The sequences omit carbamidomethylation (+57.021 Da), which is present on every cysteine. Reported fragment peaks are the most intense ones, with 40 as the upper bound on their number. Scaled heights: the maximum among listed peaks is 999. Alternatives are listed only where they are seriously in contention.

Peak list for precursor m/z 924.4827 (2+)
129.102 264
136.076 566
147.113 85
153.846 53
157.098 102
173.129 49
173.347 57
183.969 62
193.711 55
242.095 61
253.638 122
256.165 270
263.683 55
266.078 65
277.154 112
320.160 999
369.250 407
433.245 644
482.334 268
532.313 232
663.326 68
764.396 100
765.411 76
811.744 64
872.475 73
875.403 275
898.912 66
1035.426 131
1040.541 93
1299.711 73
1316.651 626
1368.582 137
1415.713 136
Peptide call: (+43.01)-LYLVFEYLTCDLKK
Confidence in the match: fairly high
Mods: carbamylation on the N-terminus; Molecular formula: C87H134N18O24S; Calculated monoisotopic mass: 1846.9539 Da; Mass error: -1.7 ppm; Matched intensity: 61%; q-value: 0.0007; Source protein: Protein kinase domain-containing protein (NEMVEDRAFT_v1g228964, A7RXS1); Residues: 77-90; Species: Nematostella vectensis; Neutral mass: 1846.951 Da
Ions assigned:
147.113,y1
764.396,y6
1040.541,y8
1316.651,y10
1415.713,y11
157.098,b1
320.160,b2
433.245,b3
532.313,b4
129.102,a1
277.154,internal YL
136.076,immonium Y

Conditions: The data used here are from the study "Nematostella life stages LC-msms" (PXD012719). Derived from Nematostella vectensis. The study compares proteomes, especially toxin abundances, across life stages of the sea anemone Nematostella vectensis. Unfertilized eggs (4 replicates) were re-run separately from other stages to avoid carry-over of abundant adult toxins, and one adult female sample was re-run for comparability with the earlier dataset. Digestion was done with trypsin. Spectrometer: Q Exactive. Note that fragments of known charge are reported as if singly charged.